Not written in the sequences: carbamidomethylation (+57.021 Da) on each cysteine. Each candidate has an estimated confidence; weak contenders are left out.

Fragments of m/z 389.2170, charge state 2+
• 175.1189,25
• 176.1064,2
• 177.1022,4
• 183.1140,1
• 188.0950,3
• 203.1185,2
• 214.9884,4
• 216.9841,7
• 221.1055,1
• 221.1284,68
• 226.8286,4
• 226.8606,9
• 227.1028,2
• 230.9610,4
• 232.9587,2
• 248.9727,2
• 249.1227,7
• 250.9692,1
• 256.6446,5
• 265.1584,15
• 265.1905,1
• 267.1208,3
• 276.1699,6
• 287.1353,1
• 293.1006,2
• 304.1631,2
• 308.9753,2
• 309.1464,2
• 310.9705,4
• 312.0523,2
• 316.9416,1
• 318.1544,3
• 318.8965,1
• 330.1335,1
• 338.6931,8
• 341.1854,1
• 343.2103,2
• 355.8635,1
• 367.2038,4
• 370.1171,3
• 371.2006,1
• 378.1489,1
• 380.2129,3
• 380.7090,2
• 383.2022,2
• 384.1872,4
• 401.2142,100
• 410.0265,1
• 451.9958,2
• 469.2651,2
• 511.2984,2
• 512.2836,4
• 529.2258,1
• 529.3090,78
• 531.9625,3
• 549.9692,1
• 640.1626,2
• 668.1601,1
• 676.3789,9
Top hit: none found

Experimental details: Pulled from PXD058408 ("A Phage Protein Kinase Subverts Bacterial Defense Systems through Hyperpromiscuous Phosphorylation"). The sample is from Escherichia coli. The study asks how the T7 phage kinase (T7K, gene 0.7) counteracts bacterial defences, using phosphoproteomics of E. coli infected with wild-type T7 and kinase mutants, other phages, or carrying defence systems. The design includes uninfected controls, kinase knockout and catalytic-dead T7 mutants, time courses, and three biological replicates per infection state. Conditions of this sample: material: cells. Digestion of the proteins employed trypsin. Peptides were fragmented with HCD.